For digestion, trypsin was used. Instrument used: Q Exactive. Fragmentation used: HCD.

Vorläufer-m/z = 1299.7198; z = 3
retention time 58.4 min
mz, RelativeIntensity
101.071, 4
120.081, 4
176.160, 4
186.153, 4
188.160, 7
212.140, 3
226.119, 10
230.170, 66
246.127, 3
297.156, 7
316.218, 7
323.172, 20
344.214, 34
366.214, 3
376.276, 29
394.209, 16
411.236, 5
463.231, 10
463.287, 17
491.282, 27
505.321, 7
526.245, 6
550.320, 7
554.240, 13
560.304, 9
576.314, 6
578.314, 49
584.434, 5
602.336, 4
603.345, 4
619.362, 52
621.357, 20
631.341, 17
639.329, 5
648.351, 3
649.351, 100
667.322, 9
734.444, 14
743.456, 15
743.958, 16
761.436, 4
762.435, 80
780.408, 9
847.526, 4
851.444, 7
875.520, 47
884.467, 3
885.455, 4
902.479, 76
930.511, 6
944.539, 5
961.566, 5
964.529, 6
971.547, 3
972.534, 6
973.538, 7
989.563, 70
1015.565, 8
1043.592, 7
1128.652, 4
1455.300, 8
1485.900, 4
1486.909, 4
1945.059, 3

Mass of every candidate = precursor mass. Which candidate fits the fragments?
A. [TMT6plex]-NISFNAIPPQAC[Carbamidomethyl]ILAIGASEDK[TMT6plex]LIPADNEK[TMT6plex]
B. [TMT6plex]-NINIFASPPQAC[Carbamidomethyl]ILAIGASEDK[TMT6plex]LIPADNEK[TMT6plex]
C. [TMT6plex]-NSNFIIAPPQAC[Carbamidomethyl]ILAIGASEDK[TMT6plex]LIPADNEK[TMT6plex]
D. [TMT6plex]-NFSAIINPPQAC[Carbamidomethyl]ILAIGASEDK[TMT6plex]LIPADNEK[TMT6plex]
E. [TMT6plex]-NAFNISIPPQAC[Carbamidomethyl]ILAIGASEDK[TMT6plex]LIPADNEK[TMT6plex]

It's D: [TMT6plex]-NFSAIINPPQAC[Carbamidomethyl]ILAIGASEDK[TMT6plex]LIPADNEK[TMT6plex].

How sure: firm, 99%
Peaks accounted for: b4 = 649.351, b5 = 762.435, y6 = 902.479, b7 = 989.563, intact tag = 230.170, y3 = 619.362, b3 = 578.314, b6 = 875.520, b1 = 344.214, y1 = 376.276, b2 = 491.282, int. PPQ = 323.172, a4 = 621.357, b4-H2O = 631.341, a2 = 463.287, y5-H2O²⁺ = 394.209, y9²⁺ M+1 = 743.958, y9²⁺ = 743.456, a5 = 734.444, int. PPQAC[Carbamidomethyl] = 554.240, int. PQ = 226.119, b3-H2O = 560.304, int. PPQAC[Carbamidomethyl]I = 667.322, y7 = 1015.565, a1 = 316.218, a3 = 550.320, int. PQA = 297.156, b7-NH3 M+1 = 973.538, y2 = 505.321, b7-NH3 = 972.534, y14-NH3²⁺ = 964.529, int. K[TMT6plex]LI = 584.434, a7 = 961.566, a6 = 847.526, y6-NH3 = 885.455, y8 = 1128.652, y9 M+1 = 1486.909, F immonium = 120.081, y3-NH3 = 602.336, Q immonium = 101.071, y9 = 1485.900, y6-H2O = 884.467, y14 = 1945.059, b7-H2O = 971.547